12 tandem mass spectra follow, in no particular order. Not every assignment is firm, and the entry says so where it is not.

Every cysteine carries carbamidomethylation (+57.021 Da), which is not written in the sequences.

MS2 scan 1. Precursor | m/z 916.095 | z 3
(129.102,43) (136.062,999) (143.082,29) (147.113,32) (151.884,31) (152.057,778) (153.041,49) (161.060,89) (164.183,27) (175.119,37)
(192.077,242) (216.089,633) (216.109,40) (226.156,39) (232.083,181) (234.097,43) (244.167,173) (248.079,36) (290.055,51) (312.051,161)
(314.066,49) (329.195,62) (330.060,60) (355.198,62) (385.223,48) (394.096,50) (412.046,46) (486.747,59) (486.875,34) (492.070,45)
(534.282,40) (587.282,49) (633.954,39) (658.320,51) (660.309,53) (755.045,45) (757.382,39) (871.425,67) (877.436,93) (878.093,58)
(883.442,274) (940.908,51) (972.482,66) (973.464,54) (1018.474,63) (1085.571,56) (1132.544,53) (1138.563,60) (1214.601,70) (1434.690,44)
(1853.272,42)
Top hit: RLDSDAVNTIESQSVS(+79.97)PDHNKEPK
P(correct): 65%
Runners-up: RLDSDAVNTIESQS(+79.97)VSPDHNKEPK - 20%; RLDSDAVNTIES(+79.97)QSVSPDHNKEPK - 10%
Too few site-determining ions to place the modification firmly.
Source protein: tRNA dimethylallyltransferase (TRIT1, Q9H3H1)
Taxon: Homo sapiens
Explained peaks (first sequence): 129.102 y1-H2O, 147.113 y1, 226.156 y2-H2O, 244.167 y2, 355.198 y3-H2O, 385.223 b3, 486.747 b9++, 534.282 b10-H2O++, 587.282 b5, 658.320 b6, 757.382 b7, 871.425 b8, 883.442 p-H3PO4+++, 972.482 b9, 1085.571 b10, 1138.563 b21-H3PO4++, 1214.601 b11, 1434.690 y13-H3PO4

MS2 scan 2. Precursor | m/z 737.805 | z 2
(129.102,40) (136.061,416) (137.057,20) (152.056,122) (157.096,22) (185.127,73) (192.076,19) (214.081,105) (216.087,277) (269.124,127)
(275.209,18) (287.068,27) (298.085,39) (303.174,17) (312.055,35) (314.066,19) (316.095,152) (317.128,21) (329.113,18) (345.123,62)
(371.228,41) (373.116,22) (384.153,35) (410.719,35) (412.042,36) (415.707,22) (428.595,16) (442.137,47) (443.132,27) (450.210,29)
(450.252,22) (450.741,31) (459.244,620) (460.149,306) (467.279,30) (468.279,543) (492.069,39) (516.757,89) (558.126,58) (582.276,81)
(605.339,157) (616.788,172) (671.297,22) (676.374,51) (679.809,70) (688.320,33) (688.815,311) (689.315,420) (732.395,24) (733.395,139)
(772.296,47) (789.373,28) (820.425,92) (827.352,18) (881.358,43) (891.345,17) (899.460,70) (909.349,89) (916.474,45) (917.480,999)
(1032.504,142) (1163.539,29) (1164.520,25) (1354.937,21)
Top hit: SGS(+79.97)MDPSGAHPSVR(+10.01)
P(correct): 95%
Source protein: KH domain-containing, RNA-binding, signal transduction-associated protein 1 (KHDRBS1, Q07666)
Taxon: Homo sapiens
Explained peaks: 185.127 y1, 214.081 b3-H3PO4, 312.055 b3, 345.123 b4-H3PO4, 371.228 y3, 410.719 y8++, 450.210 internal-PSGAH, 459.244 y9++, 460.149 b5-H3PO4, 468.279 y4, 516.757 y10++, 558.126 b5, 582.276 y11++, 605.339 y5, 616.788 y12-H3PO4++, 676.374 y6, 688.815 p-H3PO4++, 689.315 p-H3PO4++ isotope, 733.395 y7, 772.296 b9-H3PO4, 820.425 y8, 899.460 y9-H2O, 909.349 b10-H3PO4, 917.480 y9, 1032.504 y10, 1163.539 y11

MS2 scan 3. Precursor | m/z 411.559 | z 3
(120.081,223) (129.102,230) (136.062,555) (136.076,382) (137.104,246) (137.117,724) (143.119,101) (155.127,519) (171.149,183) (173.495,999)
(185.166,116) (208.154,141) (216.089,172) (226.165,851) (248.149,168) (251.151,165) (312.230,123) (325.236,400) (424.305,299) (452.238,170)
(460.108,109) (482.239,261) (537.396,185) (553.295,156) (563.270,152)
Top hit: QK(+8.01)S(+79.97)YTLVVAK(+8.01)
P(correct): 65%
Runners-up: QK(+8.01)SYT(+79.97)LVVAK(+8.01) - 25%; QK(+8.01)SY(+79.97)TLVVAK(+8.01) - 5%
Too few site-determining ions to place the modification firmly.
Source protein: Band 4.1-like protein 2 (EPB41L2, O43491)
Taxon: Homo sapiens
Explained peaks (first sequence): 136.076 imm Y, 137.117 y1-H2O, 155.127 y1, 208.154 y2-H2O, 226.165 y2, 248.149 b2-NH3, 312.230 internal-LVV, 325.236 y3, 424.305 y4, 537.396 y5

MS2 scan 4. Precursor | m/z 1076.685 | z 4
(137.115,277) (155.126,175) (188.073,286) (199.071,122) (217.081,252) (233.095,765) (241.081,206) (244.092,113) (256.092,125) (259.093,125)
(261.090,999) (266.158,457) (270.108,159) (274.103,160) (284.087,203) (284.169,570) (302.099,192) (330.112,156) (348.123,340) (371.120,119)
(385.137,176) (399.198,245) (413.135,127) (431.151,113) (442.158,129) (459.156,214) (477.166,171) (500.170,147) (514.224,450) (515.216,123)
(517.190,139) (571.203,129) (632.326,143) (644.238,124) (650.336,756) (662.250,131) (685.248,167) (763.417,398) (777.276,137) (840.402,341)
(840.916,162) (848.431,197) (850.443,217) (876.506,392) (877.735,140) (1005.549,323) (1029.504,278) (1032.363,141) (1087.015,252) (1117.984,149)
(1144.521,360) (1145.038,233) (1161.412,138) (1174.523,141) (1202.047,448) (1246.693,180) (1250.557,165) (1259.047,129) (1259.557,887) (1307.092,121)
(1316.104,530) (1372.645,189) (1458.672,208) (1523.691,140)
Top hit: MESEGGADDS(+79.97)AEEGDLLDDDDNEDR(+10.01)GDDQLELIK(+8.01)DDEK(+8.01)
P(correct): 95%
Source protein: Heterogeneous nuclear ribonucleoproteins C1/C2 (HNRNPC, P07910)
Taxon: Homo sapiens
Explained peaks: 137.115 y1-H2O, 155.126 y1, 199.071 internal-ES-H2O, 217.081 internal-ES, 233.095 a2, 241.081 internal-EE-H2O, 244.092 internal-NE, 256.092 internal-SEG-H2O, 259.093 internal-EE, 261.090 b2, 266.158 y2-H2O, 274.103 internal-SEG, 284.169 y2, 302.099 internal-ADD, 330.112 b3-H2O, 348.123 b3, 399.198 y3, 459.156 b4-H2O, 477.166 b4, 514.224 y4, 632.326 y5-H2O, 644.238 b7-H2O, 650.336 y5, 662.250 b7, 763.417 y6, 777.276 b8, 850.443 y14++, 876.506 y7, 877.735 y22+++, 1005.549 y8, 1029.504 y17++, 1032.363 b11-H3PO4, 1087.015 y18++, 1144.521 y19++, 1145.038 y19++ isotope, 1161.412 b12-H3PO4, 1202.047 y20++, 1246.693 y10, 1250.557 y21-H2O++, 1259.557 y21++, 1307.092 y22-H2O++, 1316.104 y22++, 1372.645 y23++, 1458.672 y25++

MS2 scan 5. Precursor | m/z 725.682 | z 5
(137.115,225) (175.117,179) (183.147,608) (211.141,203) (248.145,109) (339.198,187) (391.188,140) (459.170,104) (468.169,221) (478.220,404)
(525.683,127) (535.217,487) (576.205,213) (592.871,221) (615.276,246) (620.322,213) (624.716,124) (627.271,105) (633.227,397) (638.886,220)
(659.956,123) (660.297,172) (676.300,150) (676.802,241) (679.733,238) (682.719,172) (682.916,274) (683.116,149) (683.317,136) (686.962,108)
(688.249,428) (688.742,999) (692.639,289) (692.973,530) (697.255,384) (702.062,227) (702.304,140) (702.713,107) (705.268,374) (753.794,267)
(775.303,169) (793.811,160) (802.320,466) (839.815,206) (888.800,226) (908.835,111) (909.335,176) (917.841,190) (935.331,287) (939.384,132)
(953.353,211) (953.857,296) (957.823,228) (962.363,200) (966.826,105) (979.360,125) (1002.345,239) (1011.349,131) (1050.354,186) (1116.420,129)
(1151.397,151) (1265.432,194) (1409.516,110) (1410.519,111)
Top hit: SCESERTEHSHS(+79.97)PGDSSAPIQNTDCCHSSER
P(correct): 75%
Runners-up: SCESERTEHS(+79.97)HSPGDSSAPIQNTDCCHSSER - 15%; S(+79.97)CESERTEHSHSPGDSSAPIQNTDCCHSSER - 5%
Too few site-determining ions to place the modification firmly.
Source protein: Zinc finger protein Rlf (RLF, Q13129)
Taxon: Homo sapiens
Explained peaks (first sequence): 175.117 y1, 183.147 internal-PI-CO, 211.141 internal-PI, 339.198 internal-PIQ, 391.188 y3, 459.170 internal-QNTD, 468.169 y7++, 478.220 y4, 525.683 y8++, 535.217 y13+++, 576.205 y9++, 592.871 b15+++, 615.276 y5, 624.716 y10-NH3++, 633.227 y10++, 688.249 y11-H2O++, 688.742 y11-NH3++, 697.255 y11++, 705.268 b12-H3PO4++, 753.794 y12++, 775.303 y6, 793.811 y13-NH3++, 802.320 y13++, 839.815 b15-H3PO4++, 888.800 b15++, 935.331 y7, 966.826 b17-H2O++, 979.360 b8, 1002.345 b18-H2O++, 1011.349 b18++, 1050.354 y8, 1116.420 b9, 1151.397 y9, 1265.432 y10, 1409.516 b12-H3PO4, 1410.519 b12-H3PO4 isotope

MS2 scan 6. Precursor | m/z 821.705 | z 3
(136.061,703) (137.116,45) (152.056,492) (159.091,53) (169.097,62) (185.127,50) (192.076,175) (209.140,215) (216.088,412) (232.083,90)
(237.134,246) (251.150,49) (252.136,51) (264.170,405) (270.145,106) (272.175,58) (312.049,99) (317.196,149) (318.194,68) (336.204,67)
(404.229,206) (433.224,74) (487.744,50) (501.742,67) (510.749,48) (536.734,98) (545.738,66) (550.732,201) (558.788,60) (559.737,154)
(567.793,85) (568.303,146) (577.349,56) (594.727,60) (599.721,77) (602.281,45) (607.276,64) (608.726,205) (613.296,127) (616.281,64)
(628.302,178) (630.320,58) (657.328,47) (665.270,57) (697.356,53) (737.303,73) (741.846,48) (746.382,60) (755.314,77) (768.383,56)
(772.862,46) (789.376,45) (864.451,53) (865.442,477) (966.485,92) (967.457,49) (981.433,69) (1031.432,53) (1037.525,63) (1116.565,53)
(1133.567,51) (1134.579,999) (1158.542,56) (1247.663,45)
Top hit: R(+10.01)PAS(+79.97)PSS(+79.97)PEHLPATPAESPAQR(+10.01)
P(correct): 60%
Runners-up: R(+10.01)PAS(+79.97)PS(+79.97)SPEHLPATPAESPAQR(+10.01) - 20%; R(+10.01)PASPS(+79.97)S(+79.97)PEHLPATPAESPAQR(+10.01) - 15%
Too few site-determining ions to place the modification firmly.
Source protein: Sin3 histone deacetylase corepressor complex component SDS3 (SUDS3, Q9H7L9)
Taxon: Homo sapiens
Explained peaks (first sequence): 169.097 internal-PA, 185.127 y1, 251.150 internal-HL, 252.136 internal-PAT-H2O, 264.170 b2, 270.145 internal-PAT, 317.196 b3-H2O, 318.194 b3-H2O isotope, 404.229 b4-H3PO4, 433.224 y8++, 510.749 y10-NH3++, 558.788 y11-H2O++, 559.737 b10-H3PO4++, 567.793 y11++, 568.303 y5, 599.721 b10-H2O++, 608.726 b10++, 616.281 b11-H3PO4++, 665.270 b11++, 697.356 y6, 755.314 b7-H3PO4, 768.383 y7, 865.442 y8, 966.485 y9, 1031.432 b19-H2O++, 1037.525 y10, 1116.565 y11-H2O, 1134.579 y11, 1247.663 y12

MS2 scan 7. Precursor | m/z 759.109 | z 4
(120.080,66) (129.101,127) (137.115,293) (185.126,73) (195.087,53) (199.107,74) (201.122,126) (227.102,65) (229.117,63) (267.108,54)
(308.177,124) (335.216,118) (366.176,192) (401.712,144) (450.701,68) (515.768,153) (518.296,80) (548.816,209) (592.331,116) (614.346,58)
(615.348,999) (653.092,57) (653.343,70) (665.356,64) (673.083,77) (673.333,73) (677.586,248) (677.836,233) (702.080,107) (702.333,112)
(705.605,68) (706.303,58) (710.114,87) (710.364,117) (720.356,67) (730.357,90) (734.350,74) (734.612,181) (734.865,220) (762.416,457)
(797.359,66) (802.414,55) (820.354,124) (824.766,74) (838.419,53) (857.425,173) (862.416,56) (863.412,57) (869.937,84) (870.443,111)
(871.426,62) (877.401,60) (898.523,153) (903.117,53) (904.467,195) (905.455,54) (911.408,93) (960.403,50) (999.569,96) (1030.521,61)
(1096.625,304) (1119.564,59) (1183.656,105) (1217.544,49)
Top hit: unknown

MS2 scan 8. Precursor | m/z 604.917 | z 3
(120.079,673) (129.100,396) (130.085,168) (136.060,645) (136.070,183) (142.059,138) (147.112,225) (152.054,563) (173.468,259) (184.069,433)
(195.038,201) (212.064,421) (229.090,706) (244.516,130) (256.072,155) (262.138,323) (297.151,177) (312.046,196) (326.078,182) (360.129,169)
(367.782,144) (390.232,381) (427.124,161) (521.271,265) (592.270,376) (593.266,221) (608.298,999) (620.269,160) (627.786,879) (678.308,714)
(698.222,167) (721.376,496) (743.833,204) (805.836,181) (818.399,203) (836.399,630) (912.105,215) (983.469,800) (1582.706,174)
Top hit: NNMTAS(+79.97)MFDLSMKDK
P(correct): 99%
Explained peaks: 120.079 imm F, 129.100 y1-H2O, 130.085 y1-NH3, 147.112 y1, 212.064 b2-NH3, 229.090 b2, 262.138 y2, 360.129 b3, 390.232 y3, 521.271 y4, 592.270 y10-H3PO4++, 608.298 y5, 627.786 y11-H3PO4++, 678.308 y12-H3PO4++, 721.376 y6, 743.833 y13-H3PO4++, 818.399 y7-H2O, 836.399 y7, 983.469 y8

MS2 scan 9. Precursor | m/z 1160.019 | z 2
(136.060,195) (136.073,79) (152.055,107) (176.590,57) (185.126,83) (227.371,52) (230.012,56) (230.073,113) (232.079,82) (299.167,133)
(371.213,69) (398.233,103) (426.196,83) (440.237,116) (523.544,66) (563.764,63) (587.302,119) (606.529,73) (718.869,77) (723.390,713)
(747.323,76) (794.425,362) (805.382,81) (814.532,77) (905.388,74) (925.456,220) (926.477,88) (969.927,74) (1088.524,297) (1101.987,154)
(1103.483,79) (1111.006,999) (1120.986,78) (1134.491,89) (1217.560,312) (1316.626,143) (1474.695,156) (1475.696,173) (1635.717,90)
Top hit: K(+8.01)AYS(+79.97)FCGTVEYMAPEVVNR(+10.01)
P(correct): 98%
Explained peaks: 136.073 imm Y, 185.126 y1, 299.167 y2, 371.213 b3, 398.233 y3, 440.237 b4-H3PO4, 587.302 b5-H3PO4, 723.390 y6, 747.323 b6-H3PO4, 794.425 y7, 905.388 b8-H3PO4, 925.456 y8, 1088.524 y9, 1111.006 p-H3PO4++, 1217.560 y10, 1316.626 y11, 1474.695 y13, 1475.696 y13 isotope

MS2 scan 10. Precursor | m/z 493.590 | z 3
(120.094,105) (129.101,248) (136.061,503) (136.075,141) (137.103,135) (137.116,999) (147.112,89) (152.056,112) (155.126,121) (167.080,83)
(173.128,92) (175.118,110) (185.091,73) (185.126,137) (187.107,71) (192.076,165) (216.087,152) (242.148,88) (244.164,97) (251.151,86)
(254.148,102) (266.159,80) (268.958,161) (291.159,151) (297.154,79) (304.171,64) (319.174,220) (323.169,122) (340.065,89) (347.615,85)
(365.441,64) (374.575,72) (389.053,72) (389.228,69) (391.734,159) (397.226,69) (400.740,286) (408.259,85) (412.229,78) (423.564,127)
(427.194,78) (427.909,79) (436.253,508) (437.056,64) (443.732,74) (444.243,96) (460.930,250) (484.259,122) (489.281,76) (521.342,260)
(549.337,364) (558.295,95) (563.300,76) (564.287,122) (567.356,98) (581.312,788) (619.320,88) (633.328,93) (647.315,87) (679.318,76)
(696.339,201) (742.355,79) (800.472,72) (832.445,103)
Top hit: R(+10.01)SS(+79.97)IIK(+8.01)DPSNQK(+8.01)
P(correct): 90%
Runners-up: R(+10.01)S(+79.97)SIIK(+8.01)DPSNQK(+8.01) - 10%
Too few site-determining ions to place the modification firmly.
Source protein: Inactive phospholipase C-like protein 1 (PLCL1, Q15111)
Taxon: Homo sapiens
Explained peaks (first sequence): 137.116 y1-H2O, 155.126 y1, 254.148 b2, 266.159 y2-NH3, 291.159 y5++, 323.169 b3-H3PO4, 397.226 y3, 400.740 b7-H3PO4++, 427.194 internal-PSNQ, 436.253 b4-H3PO4, 460.930 p-H3PO4+++, 484.259 y4, 549.337 b5-H3PO4, 563.300 y5-H2O, 564.287 y5-NH3, 581.312 y5, 619.320 a5, 647.315 b5, 679.318 y6-NH3, 696.339 y6, 800.472 b7-H3PO4, 832.445 y7

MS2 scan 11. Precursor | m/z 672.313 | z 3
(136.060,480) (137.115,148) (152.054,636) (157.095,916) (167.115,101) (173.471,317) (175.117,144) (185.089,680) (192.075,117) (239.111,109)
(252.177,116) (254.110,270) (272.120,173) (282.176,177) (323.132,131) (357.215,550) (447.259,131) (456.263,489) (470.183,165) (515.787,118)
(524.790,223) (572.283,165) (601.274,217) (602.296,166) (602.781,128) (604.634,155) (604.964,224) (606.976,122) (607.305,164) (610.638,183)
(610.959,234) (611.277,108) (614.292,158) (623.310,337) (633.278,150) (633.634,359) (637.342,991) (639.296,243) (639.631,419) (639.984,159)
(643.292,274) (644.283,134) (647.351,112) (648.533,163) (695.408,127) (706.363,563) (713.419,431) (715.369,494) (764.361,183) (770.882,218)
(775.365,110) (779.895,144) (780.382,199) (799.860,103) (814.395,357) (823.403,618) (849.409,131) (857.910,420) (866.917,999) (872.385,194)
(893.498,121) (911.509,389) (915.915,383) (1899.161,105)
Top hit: SPSSESS(+79.97)PQHPTPPAR(+10.01)PR(+10.01)
P(correct): 85%
Runners-up: SPSSES(+79.97)SPQHPTPPAR(+10.01)PR(+10.01) - 15%
Too few site-determining ions to place the modification firmly.
Source protein: Dual specificity mitogen-activated protein kinase kinase 7 (MAP2K7, O14733)
Taxon: Homo sapiens
Explained peaks (first sequence): 157.095 a2, 167.115 y1-H2O, 185.089 b2, 254.110 b3-H2O, 272.120 b3, 282.176 y2, 357.215 y6++, 447.259 y8-H2O++, 456.263 y8++, 470.183 b5-H2O, 515.787 y9-H2O++, 524.790 y9++, 637.342 y11++, 643.292 y17+++, 713.419 y6, 715.369 y13-H3PO4++, 764.361 y13++, 779.895 y14-H3PO4++, 823.403 y15-H3PO4++, 866.917 b17-H3PO4++, 872.385 y15++, 893.498 y8-H2O, 911.509 y8

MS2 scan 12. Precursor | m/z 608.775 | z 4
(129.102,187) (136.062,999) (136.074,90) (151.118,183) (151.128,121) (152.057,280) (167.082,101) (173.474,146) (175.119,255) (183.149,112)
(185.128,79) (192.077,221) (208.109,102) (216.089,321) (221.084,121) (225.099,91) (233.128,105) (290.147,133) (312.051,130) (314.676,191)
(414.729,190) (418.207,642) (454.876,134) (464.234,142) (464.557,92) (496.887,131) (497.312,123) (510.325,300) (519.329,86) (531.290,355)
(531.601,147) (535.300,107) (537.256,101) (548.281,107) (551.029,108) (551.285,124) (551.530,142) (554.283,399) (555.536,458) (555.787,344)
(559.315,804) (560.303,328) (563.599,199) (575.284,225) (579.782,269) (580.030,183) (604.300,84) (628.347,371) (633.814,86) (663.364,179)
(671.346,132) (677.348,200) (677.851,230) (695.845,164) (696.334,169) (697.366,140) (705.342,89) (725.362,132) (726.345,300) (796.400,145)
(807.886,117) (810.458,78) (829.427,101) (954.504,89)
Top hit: no confident match

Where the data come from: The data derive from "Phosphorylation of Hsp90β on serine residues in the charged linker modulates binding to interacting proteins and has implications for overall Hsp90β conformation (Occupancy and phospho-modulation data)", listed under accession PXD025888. Species: Homo sapiens. Instrument used: Orbitrap Fusion.